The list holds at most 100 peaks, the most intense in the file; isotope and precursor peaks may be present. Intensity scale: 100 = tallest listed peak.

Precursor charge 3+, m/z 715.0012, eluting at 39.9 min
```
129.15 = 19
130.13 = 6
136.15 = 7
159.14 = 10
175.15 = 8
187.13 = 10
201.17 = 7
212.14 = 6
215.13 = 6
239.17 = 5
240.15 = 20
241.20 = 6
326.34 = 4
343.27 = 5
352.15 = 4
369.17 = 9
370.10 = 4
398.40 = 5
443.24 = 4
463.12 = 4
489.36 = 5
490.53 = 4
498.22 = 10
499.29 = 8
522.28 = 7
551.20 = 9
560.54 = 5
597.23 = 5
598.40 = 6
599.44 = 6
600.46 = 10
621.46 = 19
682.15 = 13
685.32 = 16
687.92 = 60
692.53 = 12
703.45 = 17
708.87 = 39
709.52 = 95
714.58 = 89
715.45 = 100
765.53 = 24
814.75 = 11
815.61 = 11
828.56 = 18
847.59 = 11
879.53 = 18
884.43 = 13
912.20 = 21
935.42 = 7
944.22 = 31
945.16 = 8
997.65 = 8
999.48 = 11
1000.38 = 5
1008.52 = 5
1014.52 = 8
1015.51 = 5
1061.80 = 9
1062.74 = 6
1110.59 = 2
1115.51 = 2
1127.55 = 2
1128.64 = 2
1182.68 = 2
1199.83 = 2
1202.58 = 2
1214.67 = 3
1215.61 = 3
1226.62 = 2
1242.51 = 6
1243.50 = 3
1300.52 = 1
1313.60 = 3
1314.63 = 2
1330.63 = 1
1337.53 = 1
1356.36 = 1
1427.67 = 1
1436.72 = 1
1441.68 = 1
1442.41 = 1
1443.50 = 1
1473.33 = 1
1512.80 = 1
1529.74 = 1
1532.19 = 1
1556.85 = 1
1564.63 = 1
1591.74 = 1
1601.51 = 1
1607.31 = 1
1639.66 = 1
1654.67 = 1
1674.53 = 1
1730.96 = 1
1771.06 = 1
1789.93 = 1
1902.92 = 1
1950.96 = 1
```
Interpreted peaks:
175.15	y1
522.28	y4
685.32	y5
343.27	y5^2+
884.43	y7
999.48	y8
1226.62	y10
1529.74	y12
765.53	y12^2+
814.75	y13^2+
879.53	y14^2+
944.22	y15^2+
129.15	b2^2+
1330.63	b11
239.17	b2-H2O
240.15	b2-NH3
369.17	b3-NH3
498.22	b4-NH3
597.23	b5-NH3
1014.52	b8-NH3
1127.55	b9-NH3
1242.51	b10-NH3
621.46	b10-H2O^2+
1313.60	b11-NH3
708.87	parent-H2O^3+
136.15	imm(Y)
1000.38	y8 13C
1015.51	b8-NH3 13C
1128.64	b9-NH3 13C
1243.50	b10-NH3 13C
1314.63	b11-NH3 13C
Top candidate: QQEEVFRNLDAQYEM(+15.99)AR, 99%
Chemical formula: C90H139N27O32S
Calculated mass: 2141.9800 Da
Mass error: +0.8 ppm
Backbone bonds with an ion: 11 of 16
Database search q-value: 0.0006

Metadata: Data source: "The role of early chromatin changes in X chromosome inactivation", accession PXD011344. Taxonomy: Mus musculus. Experimental condition: strain: TX1072 female embryonic stem cell line or derived clone; material: embryonic stem cell nuclear extract; extract: anti-FLAG immunoprecipitation, on-bead digest. Enzymatic digestion was performed using trypsin. Instrument and fragmentation method: Orbitrap Fusion, HCD. Fragment tolerance: 0.5 m/z.